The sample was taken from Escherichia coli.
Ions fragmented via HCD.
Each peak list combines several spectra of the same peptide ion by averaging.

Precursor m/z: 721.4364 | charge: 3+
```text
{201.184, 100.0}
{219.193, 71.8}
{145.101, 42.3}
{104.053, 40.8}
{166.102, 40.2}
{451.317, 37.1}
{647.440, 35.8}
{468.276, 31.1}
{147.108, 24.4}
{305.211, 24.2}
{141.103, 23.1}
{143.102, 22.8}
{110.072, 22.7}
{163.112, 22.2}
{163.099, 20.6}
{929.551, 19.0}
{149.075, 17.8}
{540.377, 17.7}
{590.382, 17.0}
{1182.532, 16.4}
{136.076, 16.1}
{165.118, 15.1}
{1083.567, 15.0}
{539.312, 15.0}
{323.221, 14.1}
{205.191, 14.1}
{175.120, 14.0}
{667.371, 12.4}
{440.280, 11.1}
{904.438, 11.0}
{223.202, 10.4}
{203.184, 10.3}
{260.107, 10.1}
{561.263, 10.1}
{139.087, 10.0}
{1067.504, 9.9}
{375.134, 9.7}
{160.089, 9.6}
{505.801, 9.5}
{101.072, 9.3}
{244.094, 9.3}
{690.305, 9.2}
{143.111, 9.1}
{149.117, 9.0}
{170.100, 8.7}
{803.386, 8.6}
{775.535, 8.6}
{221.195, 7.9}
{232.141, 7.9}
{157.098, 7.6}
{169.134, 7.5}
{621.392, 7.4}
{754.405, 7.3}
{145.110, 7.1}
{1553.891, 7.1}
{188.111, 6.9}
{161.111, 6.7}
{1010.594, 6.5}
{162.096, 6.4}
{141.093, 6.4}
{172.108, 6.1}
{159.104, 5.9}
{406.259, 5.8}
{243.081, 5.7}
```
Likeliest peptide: [+304.2054]-YAQSLTDK[+304.2054]PVK[+304.2054] (secure)
Mods: an iTRAQ 8-plex tag on the N-terminus, an iTRAQ 8-plex tag on K8 and an iTRAQ 8-plex tag on K11 | Molecular formula: C77[13C]21H164N23[15N]3O27 | Intensity explained: 22% | Taxon: Escherichia coli
Fragment ions:
451.317	y1
647.440	y3
540.377	y4^2
468.276	b1
539.312	b2
667.371	b3
754.405	b4
1083.567	b7
440.280	a1
101.072	Q immonium
136.076	Y immonium
305.211	whole tag